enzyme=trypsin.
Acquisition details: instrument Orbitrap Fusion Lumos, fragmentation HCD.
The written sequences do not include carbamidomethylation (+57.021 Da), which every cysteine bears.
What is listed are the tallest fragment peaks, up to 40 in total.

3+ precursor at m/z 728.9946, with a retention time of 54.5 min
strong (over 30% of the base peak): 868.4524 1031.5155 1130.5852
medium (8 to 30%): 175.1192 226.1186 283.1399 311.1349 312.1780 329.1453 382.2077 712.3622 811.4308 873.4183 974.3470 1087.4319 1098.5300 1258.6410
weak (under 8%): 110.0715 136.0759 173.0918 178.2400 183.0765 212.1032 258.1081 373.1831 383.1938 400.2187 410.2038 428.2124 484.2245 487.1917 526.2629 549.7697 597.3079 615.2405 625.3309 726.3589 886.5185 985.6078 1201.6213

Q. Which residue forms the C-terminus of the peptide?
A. Residue: arginine (R).

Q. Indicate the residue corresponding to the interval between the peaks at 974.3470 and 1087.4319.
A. The spacing of 113.0849 matches leucine or isoleucine (L/I), whose residue mass is 113.0841.

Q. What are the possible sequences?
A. HYADQEDDIPQFEIGDHR
Confidence: secure
Other possibilities: none in contention

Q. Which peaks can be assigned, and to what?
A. 110.0715 is imm H; 136.0759 is imm Y; 175.1192 is y1; 312.1780 is y2; 373.1831 is int(PQF); 428.2124 is y7-H2O(2+); 484.2245 is y4; 487.1917 is b4; 549.7697 is y9(2+); 597.3079 is y5; 726.3589 is y6; 873.4183 is y7; 974.3470 is b8; 1087.4319 is b9; 1098.5300 is y9
Probable co-eluting peptide: EAGAVYGVSVTYSR, charge 2, m/z 729.87; its peaks: 258.1081 is b3; 329.1453 is b4; 526.2629 is y4; 625.3309 is y5; 712.3622 is y6; 811.4308 is y7; 868.4524 is y8; 1031.5155 is y9; 1130.5852 is y10; 1201.6213 is y11; 1258.6410 is y12